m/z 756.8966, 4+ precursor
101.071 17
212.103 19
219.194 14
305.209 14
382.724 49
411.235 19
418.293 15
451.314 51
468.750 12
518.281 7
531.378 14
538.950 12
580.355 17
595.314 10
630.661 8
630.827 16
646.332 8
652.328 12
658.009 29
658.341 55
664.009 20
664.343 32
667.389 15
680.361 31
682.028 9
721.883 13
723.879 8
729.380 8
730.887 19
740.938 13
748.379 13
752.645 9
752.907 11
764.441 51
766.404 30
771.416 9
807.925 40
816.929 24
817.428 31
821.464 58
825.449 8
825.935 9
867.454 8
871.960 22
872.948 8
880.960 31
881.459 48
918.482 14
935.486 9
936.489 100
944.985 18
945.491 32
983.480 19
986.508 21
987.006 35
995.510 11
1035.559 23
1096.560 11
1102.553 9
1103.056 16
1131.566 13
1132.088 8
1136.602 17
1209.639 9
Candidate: [iTRAQ8plex]-EGLM[Oxidation]TTVHAVTATQQTVDGPSQ[Deamidated]K[iTRAQ8plex] [near certain]
Mods: an iTRAQ 8-plex tag on the N-terminus, oxidation on M4, deamidation on Q22 and an iTRAQ 8-plex tag on K23
Elemental formula: C114[13C]14H214N34[15N]2O45S
Share of listed intensity explained: 74%
Residues the ladder does not order: E1-V7
Annotated peaks:
y1 +K[iTRAQ8plex]	451.314
y2 +Q[Deamidated]	580.355
y3 +S	667.389
y4 +P	764.441
y4^2	382.724
y5 +G	821.464
y5^2	411.235
y6 +D	936.489
y6^2	468.750
y7 +V	1035.559
y7^2	518.281
y8 +T	1136.602
y15^2	918.482
y16^2 +H	987.006
y16^3	658.341
b8^2	595.314
b9^2 +A	630.827
b10^2 +V	680.361
b11^2 +T	730.887
b12^2 +A	766.404
b13^2 +T	816.929
b14^2 +Q	880.960
b15^2 +Q	944.985
b16^2 +T	995.510
b18^2 +VD	1102.553
b6-H2O	935.486
b11-H2O^2	721.883
b13-H2O^2	807.925
b14-H2O^2	871.960
b16-H2O^2	986.508
p-NH3^4	752.645
immonium Q	101.071
intact tag	305.209
b13^2+i	817.428
b14^2+i	881.459
b15^2+i	945.491
b18^2+i	1103.056

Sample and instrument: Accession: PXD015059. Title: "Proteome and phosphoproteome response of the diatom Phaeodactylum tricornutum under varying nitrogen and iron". In terms of species, the sample is from Phaeodactylum tricornutum. Sample details: material: cells. Protease used: trypsin. Measured on LTQ Orbitrap Velos.